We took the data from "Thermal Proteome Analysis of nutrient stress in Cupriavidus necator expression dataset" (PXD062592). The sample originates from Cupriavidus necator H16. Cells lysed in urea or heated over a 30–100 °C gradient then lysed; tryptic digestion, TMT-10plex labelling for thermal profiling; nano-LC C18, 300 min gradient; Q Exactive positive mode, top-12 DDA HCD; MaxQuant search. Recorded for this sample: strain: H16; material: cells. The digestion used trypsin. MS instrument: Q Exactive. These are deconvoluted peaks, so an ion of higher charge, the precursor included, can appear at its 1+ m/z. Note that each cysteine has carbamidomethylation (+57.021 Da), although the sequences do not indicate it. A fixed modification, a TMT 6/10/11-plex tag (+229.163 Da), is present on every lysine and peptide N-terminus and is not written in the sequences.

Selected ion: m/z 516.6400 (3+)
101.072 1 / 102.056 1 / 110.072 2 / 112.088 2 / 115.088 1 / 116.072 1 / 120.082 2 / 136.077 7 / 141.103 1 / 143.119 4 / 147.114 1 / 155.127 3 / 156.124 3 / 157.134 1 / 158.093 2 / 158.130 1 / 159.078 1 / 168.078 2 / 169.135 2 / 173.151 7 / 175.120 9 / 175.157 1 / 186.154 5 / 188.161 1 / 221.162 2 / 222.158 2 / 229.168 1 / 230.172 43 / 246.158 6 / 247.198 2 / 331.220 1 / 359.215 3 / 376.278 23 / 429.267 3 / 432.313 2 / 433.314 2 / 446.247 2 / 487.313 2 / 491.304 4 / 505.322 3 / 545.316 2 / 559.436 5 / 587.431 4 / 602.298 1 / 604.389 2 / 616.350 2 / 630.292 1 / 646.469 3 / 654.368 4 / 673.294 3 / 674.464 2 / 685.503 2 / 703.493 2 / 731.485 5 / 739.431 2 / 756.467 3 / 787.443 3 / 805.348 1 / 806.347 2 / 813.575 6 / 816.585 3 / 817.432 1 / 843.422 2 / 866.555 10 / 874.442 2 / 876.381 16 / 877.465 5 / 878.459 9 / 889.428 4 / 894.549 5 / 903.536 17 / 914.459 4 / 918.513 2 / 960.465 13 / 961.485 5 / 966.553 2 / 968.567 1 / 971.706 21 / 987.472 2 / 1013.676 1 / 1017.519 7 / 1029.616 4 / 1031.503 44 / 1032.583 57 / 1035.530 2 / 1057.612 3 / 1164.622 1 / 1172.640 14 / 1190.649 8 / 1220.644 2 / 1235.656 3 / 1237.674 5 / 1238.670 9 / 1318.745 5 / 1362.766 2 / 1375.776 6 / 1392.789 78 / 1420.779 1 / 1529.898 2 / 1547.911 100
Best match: KSGYYDK (good, 90%)
Molecular formula: C63[13C]12H117N12[15N]3O19
Theoretical neutral mass: 1546.8964 Da
Precursor error: +1.2 ppm
Matched intensity: 36%
Cleavages seen: 6 of 6
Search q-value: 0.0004
Neutral mass: 1546.898 Da
Order not fixed by the main ion series: none
Peak annotations: y1 at 376.278, y2 at 491.304, y2^2 at 246.158, y3 at 654.368, y4 at 817.432, y6 at 961.485, b1 at 587.431, b2 at 674.464, b3 at 731.485, b4 at 894.549, b5 at 1057.612, b6 at 1172.640, a1 at 559.436, a2 at 646.469, a3 at 703.493, a4 at 866.555, a5 at 1029.616, precursor at 1547.911, imm Y at 136.077, tag ion at 230.172